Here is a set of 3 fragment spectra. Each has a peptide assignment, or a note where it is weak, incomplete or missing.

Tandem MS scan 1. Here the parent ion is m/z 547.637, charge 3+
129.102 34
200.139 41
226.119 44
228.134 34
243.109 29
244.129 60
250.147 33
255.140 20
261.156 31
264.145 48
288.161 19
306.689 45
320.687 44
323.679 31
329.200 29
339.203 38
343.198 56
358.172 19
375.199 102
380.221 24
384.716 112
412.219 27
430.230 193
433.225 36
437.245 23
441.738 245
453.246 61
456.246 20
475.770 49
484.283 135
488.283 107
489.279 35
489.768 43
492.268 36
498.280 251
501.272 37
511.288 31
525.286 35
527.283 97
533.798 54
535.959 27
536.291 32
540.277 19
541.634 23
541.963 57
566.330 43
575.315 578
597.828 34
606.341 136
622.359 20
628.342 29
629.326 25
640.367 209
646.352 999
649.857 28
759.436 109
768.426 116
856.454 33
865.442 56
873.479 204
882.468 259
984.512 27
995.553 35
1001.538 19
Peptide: DKVSPLQNLASINNK
P(correct): 0.99
Could also be: n/a
Peaks accounted for:
y1-H2O: 129.102
int. NL-CO: 200.139
b2-H2O: 226.119
int. NL: 228.134
int. QN: 243.109
b2: 244.129
b5-H2O 2+: 255.140
y2: 261.156
b5 2+: 264.145
y5 2+: 288.161
b6 2+: 320.687
y6 2+: 323.679
int. PLQ: 339.203
b3: 343.198
y3-NH3: 358.172
y3: 375.199
y7 2+: 380.221
b7 2+: 384.716
b4-H2O: 412.219
b4: 430.230
b8-NH3 2+: 433.225
y8 2+: 437.245
b8 2+: 441.738
int. PLQN: 453.246
y4: 488.283
b9-H2O 2+: 489.279
b9-NH3 2+: 489.768
y9-H2O 2+: 492.268
b9 2+: 498.280
y9 2+: 501.272
b10-NH3 2+: 525.286
b5: 527.283
b10 2+: 533.798
precursor-H2O 3+: 541.634
precursor-NH3 3+: 541.963
int. PLQNL: 566.330
y5: 575.315
y11-NH3 2+: 597.828
y11 2+: 606.341
b6-H2O: 622.359
y6-H2O: 628.342
y6-NH3: 629.326
b6: 640.367
y6: 646.352
y12 2+: 649.857
y7: 759.436
b7: 768.426
y8-NH3: 856.454
b8-NH3: 865.442
y8: 873.479
b8: 882.468
y9-NH3: 984.512
b9: 995.553
y9: 1001.538

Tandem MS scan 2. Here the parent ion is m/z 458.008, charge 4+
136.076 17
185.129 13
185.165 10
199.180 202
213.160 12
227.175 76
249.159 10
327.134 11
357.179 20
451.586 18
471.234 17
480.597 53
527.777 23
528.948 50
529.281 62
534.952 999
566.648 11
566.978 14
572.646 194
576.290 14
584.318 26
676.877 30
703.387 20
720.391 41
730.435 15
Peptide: LIYSGKLLLDHQC[+57.0215]LR
P(correct): 0.99
Could also be: n/a
Peaks accounted for:
imm Y: 136.076
a2: 199.180
b2: 227.175
y5 2+: 357.179
y11 3+: 451.586
y7 2+: 471.234
y12 3+: 480.597
y8 2+: 527.777
y13 3+: 534.952
y14 3+: 572.646
y4: 576.290
y9 2+: 584.318
y11 2+: 676.877
y12 2+: 720.391

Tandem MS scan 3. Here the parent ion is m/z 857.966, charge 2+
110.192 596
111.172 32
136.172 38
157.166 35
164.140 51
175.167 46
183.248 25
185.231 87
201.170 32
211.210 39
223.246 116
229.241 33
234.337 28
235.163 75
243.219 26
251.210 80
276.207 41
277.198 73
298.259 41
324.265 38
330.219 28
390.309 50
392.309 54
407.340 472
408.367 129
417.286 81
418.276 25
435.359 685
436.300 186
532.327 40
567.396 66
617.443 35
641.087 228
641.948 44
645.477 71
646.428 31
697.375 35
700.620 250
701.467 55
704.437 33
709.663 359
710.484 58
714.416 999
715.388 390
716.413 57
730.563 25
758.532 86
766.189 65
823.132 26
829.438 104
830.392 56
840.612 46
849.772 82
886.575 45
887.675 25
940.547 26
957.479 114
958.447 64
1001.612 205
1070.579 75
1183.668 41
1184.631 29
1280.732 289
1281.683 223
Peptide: ALLHPLLQDPAEQNR
P(correct): 0.60
Could also be: n/a
Peaks accounted for:
b5: 532.327
b12-NH3: 1281.683

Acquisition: Recorded for this sample: run type: standard. Fragmented by HCD. Sample: chemically synthesised peptides.